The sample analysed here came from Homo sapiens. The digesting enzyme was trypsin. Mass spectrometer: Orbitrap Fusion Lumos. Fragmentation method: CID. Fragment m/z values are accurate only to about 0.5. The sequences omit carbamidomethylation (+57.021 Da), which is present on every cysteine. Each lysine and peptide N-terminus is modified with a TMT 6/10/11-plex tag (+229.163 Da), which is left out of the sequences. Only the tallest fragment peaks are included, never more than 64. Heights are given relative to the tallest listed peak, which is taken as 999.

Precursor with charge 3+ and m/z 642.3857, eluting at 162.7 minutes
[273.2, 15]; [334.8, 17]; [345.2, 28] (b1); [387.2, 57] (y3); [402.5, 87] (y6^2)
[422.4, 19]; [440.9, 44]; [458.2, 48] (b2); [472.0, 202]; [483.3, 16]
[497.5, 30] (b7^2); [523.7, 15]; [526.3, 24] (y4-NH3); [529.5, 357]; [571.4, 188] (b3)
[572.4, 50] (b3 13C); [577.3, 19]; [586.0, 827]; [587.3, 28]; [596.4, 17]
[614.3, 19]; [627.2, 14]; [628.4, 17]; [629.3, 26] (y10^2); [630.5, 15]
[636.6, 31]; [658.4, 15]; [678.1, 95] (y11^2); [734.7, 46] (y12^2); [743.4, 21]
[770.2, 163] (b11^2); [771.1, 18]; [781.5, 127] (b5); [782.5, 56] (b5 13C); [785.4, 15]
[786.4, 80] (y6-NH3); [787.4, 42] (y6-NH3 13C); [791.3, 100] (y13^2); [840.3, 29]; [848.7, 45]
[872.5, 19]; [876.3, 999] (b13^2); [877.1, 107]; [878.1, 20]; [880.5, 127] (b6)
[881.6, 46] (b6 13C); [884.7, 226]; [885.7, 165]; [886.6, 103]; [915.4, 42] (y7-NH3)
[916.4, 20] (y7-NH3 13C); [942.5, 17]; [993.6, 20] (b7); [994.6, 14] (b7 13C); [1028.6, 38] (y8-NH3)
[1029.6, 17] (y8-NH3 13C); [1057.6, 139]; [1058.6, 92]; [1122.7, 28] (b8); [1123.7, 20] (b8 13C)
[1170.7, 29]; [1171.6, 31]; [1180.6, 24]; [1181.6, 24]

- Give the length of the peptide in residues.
  Length: 14 residues.

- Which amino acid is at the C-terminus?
  Arginine, written R.

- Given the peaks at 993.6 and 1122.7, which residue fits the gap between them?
  The interval measures 129.1 and matches glutamate (E), residue mass 129.0.

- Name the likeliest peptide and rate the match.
    DIIPLVLEFLRPDR, probability 99%

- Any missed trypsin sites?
  None present.